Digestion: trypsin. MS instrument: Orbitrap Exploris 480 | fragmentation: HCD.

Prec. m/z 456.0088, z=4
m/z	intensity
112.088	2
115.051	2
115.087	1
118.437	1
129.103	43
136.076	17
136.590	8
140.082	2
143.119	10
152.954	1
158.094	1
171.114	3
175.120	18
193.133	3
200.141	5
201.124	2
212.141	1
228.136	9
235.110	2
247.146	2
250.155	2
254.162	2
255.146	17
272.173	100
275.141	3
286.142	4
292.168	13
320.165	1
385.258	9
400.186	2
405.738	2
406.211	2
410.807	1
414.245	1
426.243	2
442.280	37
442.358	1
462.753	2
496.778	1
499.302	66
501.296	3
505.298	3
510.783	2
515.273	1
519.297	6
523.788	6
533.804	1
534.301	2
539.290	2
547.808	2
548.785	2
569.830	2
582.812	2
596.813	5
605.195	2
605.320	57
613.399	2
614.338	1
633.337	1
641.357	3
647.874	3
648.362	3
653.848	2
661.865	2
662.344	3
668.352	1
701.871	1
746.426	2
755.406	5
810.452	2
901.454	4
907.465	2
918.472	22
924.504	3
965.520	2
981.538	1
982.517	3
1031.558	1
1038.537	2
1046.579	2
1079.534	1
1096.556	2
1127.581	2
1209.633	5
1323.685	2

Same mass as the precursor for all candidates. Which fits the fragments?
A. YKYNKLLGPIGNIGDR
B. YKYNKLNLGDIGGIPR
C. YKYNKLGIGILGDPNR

B, which is YKYNKLNLGDIGGIPR.

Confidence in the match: 98%
Marked peaks: [(112.088, "immonium R-NH3"), (115.051, "internal GG"), (136.076, "immonium Y"), (136.590, "y2++"), (143.119, "internal LG-CO"), (158.094, "y1-NH3"), (171.114, "internal LG"), (175.120, "y1"), (193.133, "y3++"), (200.141, "internal LN-CO"), (228.136, "internal LN"), (250.155, "y5++"), (254.162, "y2-H2O"), (255.146, "y2-NH3"), (272.173, "y2"), (275.141, "b2-NH3"), (286.142, "internal LGD"), (292.168, "b2"), (385.258, "y3"), (400.186, "internal NLGD"), (406.211, "internal KYN"), (442.280, "y4"), (462.753, "b7++"), (499.302, "y5"), (510.783, "b8-NH3++"), (519.297, "b8++"), (539.290, "b9-NH3++"), (547.808, "b9++"), (605.320, "b10++"), (661.865, "b11++"), (810.452, "b6"), (907.465, "b7-NH3"), (924.504, "b7"), (1209.633, "b10")]